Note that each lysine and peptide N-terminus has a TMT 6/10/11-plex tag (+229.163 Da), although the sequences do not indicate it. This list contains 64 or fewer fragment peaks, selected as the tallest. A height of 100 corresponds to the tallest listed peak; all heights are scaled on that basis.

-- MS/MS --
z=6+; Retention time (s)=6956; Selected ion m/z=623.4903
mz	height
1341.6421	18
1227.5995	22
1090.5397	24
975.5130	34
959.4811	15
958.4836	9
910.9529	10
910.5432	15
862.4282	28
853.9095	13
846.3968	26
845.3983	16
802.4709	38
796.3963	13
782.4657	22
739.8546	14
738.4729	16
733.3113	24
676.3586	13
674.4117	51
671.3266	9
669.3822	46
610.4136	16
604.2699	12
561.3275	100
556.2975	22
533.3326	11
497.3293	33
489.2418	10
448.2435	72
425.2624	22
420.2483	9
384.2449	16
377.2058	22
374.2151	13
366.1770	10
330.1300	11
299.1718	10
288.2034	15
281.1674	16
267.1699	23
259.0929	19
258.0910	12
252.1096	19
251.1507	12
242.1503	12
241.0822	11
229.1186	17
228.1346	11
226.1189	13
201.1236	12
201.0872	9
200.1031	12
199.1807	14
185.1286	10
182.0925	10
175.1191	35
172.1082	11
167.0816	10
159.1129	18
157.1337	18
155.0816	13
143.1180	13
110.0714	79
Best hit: M[Oxidation]ALIQMGSVEEAVQALIDLHNHDLGENHHLR (confidence 0.99)
Modifications: oxidation on M1; Calculated mass: 3734.8824 Da; Precursor mass error: +4.2 ppm; Bonds covered: 17 of 30; Neutral mass: 3734.898 Da; Order not shown by the fragments: M6-I17, G25-E26, N27-H28
Fragment matches: 110.07 = immonium H; 157.13 = int(AL-CO); 172.11 = int(QA-CO); 175.12 = y_1; 185.13 = int(AL); 200.10 = int(QA); 201.09 = int(EA); 201.12 = int(VE-CO); 228.13 = int(VQ); 229.12 = int(VE); 241.08 = int(EE-H2O); 242.15 = int(IQ); 251.15 = int(LH); 252.11 = int(HN); 259.09 = int(EE); 288.20 = y_2; 299.17 = int(AVQ); 330.13 = int(EEA); 366.18 = int(DLH); 377.21 = b_1; 384.24 = b_2-CH4SO; 420.25 = a_2; 425.26 = y_3; 448.24 = b_2; 497.33 = b_3-CH4SO; 533.33 = a_3; 561.33 = b_3; 610.41 = b_4-CH4SO; 671.33 = y_11++; 674.41 = b_4; 676.36 = y_5; 738.47 = b_5-CH4SO; 739.85 = y_12++; 796.40 = y_13++; 802.47 = b_5; 845.40 = y_7-NH3; 853.91 = y_14++; 862.43 = y_7; 958.48 = y_8-NH3; 975.51 = y_8; 1090.54 = y_9; 1227.60 = y_10; 1341.64 = y_11

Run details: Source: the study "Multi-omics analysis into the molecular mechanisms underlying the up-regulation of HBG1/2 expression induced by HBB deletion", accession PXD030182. Origin (species): Homo sapiens. Proteins were cut into peptides with trypsin. MS/MS on LTQ Orbitrap, fragmentation by HCD.